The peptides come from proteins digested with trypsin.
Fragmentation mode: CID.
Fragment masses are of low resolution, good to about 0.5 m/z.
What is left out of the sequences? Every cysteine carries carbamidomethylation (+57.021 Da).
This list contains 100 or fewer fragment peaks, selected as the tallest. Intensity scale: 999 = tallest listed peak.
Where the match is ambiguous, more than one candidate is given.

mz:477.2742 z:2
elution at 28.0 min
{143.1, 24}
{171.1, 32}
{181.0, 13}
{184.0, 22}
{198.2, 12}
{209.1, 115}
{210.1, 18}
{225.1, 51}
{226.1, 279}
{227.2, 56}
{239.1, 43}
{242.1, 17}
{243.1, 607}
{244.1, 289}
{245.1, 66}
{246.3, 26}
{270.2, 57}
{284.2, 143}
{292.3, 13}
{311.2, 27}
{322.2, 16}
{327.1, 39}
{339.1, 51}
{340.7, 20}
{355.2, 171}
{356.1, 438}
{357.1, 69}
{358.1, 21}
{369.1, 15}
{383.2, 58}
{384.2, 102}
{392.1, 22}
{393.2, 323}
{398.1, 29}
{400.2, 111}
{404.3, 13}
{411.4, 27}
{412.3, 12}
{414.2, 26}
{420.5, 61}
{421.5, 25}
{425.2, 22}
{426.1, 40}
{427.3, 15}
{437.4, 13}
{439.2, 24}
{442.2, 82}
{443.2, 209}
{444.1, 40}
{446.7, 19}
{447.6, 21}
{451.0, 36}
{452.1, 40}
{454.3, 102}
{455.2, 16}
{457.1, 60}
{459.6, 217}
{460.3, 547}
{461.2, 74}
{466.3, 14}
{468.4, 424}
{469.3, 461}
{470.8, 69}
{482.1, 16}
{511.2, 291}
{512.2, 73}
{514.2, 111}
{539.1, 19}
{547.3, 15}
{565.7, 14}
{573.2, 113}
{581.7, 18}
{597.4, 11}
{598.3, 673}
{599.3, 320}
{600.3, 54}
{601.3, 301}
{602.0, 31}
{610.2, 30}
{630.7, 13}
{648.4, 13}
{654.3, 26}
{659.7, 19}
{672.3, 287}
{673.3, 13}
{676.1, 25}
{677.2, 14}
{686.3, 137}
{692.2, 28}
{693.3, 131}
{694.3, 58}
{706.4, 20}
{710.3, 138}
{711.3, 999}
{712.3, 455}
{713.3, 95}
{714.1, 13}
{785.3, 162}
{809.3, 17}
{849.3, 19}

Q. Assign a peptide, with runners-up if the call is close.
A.
* NQLSGPLPK (firm)

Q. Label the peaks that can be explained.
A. b2-H2O at 225.1; b2-NH3 or y2-H2O at 226.1; b2 at 243.1; y2 at 244.1; b3-NH3 at 339.1; b3 at 356.1; b4-H2O at 425.2; b4-NH3 at 426.1; b4 at 443.2; b4 M+1 at 444.1; y4 at 454.3; y4 M+1 at 455.2; precursor-H2O(2+) at 468.4; y5 at 511.2; y5 M+1 at 512.2; y6 at 598.3; y6 M+1 at 599.3; b7-NH3 at 693.3; b7 at 710.3; y7 at 711.3; y7 M+1 at 712.3